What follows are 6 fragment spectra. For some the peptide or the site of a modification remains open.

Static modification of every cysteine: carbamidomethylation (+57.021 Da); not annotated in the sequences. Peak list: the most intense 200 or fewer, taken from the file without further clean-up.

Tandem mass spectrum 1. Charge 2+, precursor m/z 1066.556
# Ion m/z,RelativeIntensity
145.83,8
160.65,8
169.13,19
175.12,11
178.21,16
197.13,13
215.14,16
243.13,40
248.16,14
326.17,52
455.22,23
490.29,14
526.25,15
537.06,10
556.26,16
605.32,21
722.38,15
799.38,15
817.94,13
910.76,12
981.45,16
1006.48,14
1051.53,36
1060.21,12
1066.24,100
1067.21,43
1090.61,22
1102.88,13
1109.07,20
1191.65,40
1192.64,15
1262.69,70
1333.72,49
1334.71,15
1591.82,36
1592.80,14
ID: LETPVEEAATTATIVDIETK as its M+1 isotope (prob. 90%)
Peak annotations: 1262.69 y12 | 326.17 b3-H2O | 1333.72 y13 | 1191.65 y11 | 243.13 b2 | 1591.82 y15 | 455.22 int PVEE | 1090.61 y10 | 605.32 y5 | 169.13 int PV-CO | 215.14 a2 | 526.25 int PVEEA | 490.29 y4 | 248.16 y2 | 197.13 int PV

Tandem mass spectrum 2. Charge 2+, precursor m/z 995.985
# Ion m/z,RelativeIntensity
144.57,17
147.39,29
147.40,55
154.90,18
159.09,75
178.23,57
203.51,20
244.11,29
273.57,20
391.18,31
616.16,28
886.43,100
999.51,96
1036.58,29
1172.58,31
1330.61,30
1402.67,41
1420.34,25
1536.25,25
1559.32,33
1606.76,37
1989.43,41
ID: VVWGFAESDLPEEINER as its M+1 isotope (prob. 60%)
Peak annotations: 886.43 y7 | 999.51 y8 | 159.09 W immonium | 391.18 int WGF | 1330.61 b12

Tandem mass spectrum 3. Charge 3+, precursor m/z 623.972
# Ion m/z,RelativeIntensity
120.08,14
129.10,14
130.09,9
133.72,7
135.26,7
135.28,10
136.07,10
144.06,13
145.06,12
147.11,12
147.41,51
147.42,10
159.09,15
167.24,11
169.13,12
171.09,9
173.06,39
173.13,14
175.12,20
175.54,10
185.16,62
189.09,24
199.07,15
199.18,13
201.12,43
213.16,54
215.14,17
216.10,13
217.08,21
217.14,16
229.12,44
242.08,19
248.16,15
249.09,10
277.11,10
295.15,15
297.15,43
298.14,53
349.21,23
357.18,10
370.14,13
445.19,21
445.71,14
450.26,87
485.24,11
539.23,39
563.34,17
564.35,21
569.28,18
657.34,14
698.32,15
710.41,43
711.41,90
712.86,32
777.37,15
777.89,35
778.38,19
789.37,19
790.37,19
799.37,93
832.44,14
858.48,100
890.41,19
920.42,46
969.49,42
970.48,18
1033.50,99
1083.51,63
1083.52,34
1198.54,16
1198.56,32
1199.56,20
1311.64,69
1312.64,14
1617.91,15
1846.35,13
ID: DTVELLDNGLTEHEQR as its M+1 isotope (prob. 99%)
Peak annotations: 799.37 y6 | 1311.64 y11 | 298.14 b3-H2O | 969.49 y8 | 1083.52 y9 | 712.86 y12++ | 189.09 a2 | 217.08 b2 | 445.19 b4 | 175.12 y1 | 569.28 y4 | 1198.54 y10 | 199.07 b2-H2O | 777.37 y13++ | 698.32 y5 | 1312.64 y11 iso1 | 485.24 y8++

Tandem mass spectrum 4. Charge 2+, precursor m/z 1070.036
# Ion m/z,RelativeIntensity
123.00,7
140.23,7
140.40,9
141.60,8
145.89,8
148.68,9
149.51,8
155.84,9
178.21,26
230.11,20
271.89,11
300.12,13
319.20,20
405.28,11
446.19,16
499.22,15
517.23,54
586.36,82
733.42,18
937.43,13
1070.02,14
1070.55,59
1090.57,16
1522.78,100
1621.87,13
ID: DTTQAVGN[Deamidated]FIELDFPAVTAK as its M+1 isotope (prob. 90%)
Peak annotations: 1522.78 y14 | 586.36 y6 | 517.23 b5 | 319.20 y3 | 230.11 int TQ | 733.42 y7 | 446.19 b4 | 1090.57 y10 | 499.22 b5-H2O | 1621.87 y15 | 300.12 b3-H2O

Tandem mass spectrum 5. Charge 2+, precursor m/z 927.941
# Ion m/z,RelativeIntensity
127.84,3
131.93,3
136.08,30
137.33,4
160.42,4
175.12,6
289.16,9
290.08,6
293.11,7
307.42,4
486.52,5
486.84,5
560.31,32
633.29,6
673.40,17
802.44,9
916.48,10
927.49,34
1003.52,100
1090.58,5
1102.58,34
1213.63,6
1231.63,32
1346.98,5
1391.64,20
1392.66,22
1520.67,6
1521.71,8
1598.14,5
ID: GIYECEVSNELGTINR as its M+1 isotope (prob. 99%)
Peak annotations: 1003.52 y9 | 1102.58 y10 | 1231.63 y11 | 560.31 y5 | 136.08 Y immonium | 1391.64 y12 | 673.40 y6 | 916.48 y8 | 289.16 y2 | 802.44 y7 | 293.11 int YE | 290.08 int EC | 1520.67 y13 | 1213.63 y11-H2O | 175.12 y1

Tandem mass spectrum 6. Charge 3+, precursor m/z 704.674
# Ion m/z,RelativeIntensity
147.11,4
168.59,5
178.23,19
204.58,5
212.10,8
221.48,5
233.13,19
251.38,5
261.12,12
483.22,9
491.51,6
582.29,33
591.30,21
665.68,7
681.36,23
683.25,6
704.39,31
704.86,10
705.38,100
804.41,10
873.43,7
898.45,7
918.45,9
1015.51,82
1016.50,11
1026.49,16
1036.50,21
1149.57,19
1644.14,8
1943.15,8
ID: VPN[Deamidated]GNVVSEEAPNNVSEEVK (prob. 75%) / VPNGN[Deamidated]VVSEEAPNNVSEEVK (prob. 10%)
Localization is not certain.
Peak annotations for the first candidate: 1015.51 y9 | 582.29 b6 | 681.36 b7 | 591.30 y5 | 804.41 y7 | 483.22 b5 | 918.45 y8 | 212.10 int PN | 147.11 y1

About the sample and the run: The study covers Spodoptera frugiperda and Trichoplusia ni. Protein cleavage by trypsin. The peak lists were processed by MaxQuant, which moves fragments of known charge to their 1+ m/z.